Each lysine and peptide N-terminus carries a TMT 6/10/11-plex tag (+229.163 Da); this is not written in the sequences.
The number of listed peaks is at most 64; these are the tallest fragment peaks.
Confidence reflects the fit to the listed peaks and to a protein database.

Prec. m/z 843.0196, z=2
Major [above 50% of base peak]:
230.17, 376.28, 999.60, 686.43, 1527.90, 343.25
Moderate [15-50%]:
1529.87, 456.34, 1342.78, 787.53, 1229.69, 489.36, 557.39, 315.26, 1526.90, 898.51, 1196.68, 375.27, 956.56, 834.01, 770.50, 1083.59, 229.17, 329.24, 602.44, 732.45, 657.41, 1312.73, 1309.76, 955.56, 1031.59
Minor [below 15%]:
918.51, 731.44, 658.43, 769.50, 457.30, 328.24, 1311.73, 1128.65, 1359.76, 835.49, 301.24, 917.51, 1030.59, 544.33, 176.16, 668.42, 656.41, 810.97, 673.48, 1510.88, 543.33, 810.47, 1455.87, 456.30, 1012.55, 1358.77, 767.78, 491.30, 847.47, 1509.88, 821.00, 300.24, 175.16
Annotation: 376.28 y_1; 489.36 y_2; 602.44 y_3; 673.48 y_4; 787.53 y_5; 999.60 y_7; 1128.65 y_8; 1229.69 y_9; 1342.78 y_10; 343.25 b_1; 456.34 b_2; 557.39 b_3; 686.43 b_4; 898.51 b_6; 1012.55 b_7; 1083.59 b_8; 1196.68 b_9; 1309.76 b_10; 770.50 y_5-NH3; 491.30 y_7-H2O²⁺; 668.42 b_4-H2O; 315.26 a_1; 658.43 a_4; 834.01 parent-H2O²⁺; 230.17 whole tag
Peptide: ILTEPDNALIK (confidence 0.99)
PTMs: only the fixed ones
Molecular formula: C71[13C]8H135N15[15N]2O22
Precursor mass error: +4.1 ppm
Matched intensity: 60%
Cleavages seen: 9 of 10

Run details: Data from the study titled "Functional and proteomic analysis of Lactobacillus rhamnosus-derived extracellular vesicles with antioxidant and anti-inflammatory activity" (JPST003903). Species: Lacticaseibacillus rhamnosus. Vesicles lysed in 8 M urea, reduced with DTT, alkylated with iodoacetamide, trypsin digested, C18 desalted, TMT 6-plex labelled and pooled; nano-LC on PepMap C18 50 cm, 180 min gradient, Orbitrap Exploris 480. Experimental condition: strain: BS-Pro-8 (KCTC 15876BP); material: bacterial vesicles (extracellular vesicles and cell-derived vesicles, pooled); method: TMT 6-plex, nano-LC C18, Orbitrap Exploris 480; tmt channels: extracellular vesicles and cell-derived vesicles. Peptides were produced with trypsin as the protease. The method of fragmentation was HCD.